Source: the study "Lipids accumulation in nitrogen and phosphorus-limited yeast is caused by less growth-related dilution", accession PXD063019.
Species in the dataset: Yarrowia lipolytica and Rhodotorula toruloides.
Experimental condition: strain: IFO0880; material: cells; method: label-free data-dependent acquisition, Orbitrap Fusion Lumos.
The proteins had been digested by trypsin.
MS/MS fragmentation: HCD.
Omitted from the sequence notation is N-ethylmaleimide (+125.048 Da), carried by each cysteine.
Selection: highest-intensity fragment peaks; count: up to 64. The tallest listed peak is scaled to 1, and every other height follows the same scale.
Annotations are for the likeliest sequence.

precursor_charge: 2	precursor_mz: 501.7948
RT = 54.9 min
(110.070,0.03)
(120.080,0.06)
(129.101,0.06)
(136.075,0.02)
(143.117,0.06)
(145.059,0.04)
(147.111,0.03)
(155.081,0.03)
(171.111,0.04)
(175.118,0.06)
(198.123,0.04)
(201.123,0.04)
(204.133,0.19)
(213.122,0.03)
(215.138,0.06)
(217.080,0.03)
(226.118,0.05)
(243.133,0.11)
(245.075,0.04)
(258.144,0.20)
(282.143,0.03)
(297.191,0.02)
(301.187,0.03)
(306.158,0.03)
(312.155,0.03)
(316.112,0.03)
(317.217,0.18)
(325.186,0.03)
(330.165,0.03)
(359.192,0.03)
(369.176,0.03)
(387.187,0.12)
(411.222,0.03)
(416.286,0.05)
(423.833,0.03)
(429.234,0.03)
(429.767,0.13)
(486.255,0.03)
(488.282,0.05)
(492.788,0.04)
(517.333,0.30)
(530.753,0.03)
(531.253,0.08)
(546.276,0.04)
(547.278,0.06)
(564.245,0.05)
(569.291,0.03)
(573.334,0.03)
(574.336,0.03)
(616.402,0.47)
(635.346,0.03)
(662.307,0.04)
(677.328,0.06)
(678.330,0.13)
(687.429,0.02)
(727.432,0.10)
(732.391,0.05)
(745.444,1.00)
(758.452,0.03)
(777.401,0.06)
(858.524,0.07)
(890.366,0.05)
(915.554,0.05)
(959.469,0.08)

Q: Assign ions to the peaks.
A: 129.101 (y1-H2O+) | 143.117 (internal GI-CO) | 145.059 (b2+) | 147.111 (y1+) | 171.111 (internal GI) | 201.123 (internal VT) | 204.133 (y2+) | 215.138 (internal IE-CO) | 243.133 (internal IE) | 258.144 (b3+) | 312.155 (internal EVT-H2O) | 317.217 (y3+) | 330.165 (internal EVT) | 359.192 (a4+) | 369.176 (b4-H2O+) | 387.187 (b4+) | 416.286 (y4+) | 429.234 (internal EVTV) | 429.767 (y8++) | 486.255 (b5+) | 492.788 (precursor-H2O++) | 517.333 (y5+) | 569.291 (b6-H2O+) | 616.402 (y6+) | 727.432 (y7-H2O+) | 745.444 (y7+) | 858.524 (y8+) | 915.554 (y9+)

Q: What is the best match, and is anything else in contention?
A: SGIEVTVLGK
Est. probability: 99%